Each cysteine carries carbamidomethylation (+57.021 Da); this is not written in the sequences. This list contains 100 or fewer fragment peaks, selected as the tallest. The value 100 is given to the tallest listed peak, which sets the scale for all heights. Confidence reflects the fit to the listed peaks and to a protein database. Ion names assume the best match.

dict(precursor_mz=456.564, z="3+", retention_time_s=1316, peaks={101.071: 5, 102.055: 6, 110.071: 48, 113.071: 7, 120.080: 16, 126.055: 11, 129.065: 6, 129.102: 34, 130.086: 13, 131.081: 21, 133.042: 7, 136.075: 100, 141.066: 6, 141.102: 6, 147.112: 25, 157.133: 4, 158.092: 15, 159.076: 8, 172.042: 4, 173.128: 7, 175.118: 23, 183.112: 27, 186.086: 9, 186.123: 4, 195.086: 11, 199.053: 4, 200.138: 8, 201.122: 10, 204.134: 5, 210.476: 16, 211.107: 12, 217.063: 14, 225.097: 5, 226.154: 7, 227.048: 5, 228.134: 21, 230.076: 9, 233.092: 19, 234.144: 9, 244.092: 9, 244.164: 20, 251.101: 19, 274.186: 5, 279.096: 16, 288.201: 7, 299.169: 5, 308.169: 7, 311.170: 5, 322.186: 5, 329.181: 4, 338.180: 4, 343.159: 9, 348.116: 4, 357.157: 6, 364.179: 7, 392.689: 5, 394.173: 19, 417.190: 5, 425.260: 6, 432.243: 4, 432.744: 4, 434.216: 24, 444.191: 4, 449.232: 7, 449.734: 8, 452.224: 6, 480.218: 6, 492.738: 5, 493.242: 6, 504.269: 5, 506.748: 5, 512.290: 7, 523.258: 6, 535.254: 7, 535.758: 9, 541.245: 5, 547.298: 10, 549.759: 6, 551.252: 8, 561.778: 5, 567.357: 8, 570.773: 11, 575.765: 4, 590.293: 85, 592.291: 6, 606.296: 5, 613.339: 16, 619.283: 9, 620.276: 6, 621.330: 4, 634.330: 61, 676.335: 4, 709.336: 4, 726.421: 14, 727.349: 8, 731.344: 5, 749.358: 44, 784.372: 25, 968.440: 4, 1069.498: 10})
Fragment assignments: 590.293 -> y5; 110.071 -> imm. H; 129.102 -> y1-H2O; 784.372 -> y7; 147.112 -> y1; 228.134 -> b2; 394.173 -> y3; 130.086 -> y1-NH3; 211.107 -> b2-NH3; 570.773 -> y11++; 1069.498 -> y10; 343.159 -> int(GDIG); 535.758 -> y10++ M+1; 234.144 -> y2; 244.092 -> int(AGD); 619.283 -> y12-NH3++; 727.349 -> y6; 200.138 -> a2; 449.734 -> y8++ M+1; 308.169 -> int(IGH); 364.179 -> y6++; 535.254 -> y10++; 449.232 -> y8++; 133.042 -> imm. C(cam); 357.157 -> int(PVC); 493.242 -> y4; 299.169 -> b3; 506.748 -> y9++; 392.689 -> y7++; 444.191 -> int(PVCS); 709.336 -> y6-H2O; 338.180 -> b4-H2O
Suggested sequence: LNAGDIGHPVCSK, very strong, 99%
PTMs: only the fixed ones
Bond coverage: 11 of 12
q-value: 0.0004
Measured neutral mass: 1366.670 Da
Order not fixed by the main ion series: L1-N2

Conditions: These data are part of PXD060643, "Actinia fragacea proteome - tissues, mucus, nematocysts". The specimen is from Actinia fragacea. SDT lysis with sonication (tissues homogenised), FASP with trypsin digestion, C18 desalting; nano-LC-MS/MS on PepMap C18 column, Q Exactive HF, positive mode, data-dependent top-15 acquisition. The sample: extract: SDT buffer protein extract, trypsin digest. The proteins underwent trypsin digestion. Instrument for these spectra: Q Exactive HF.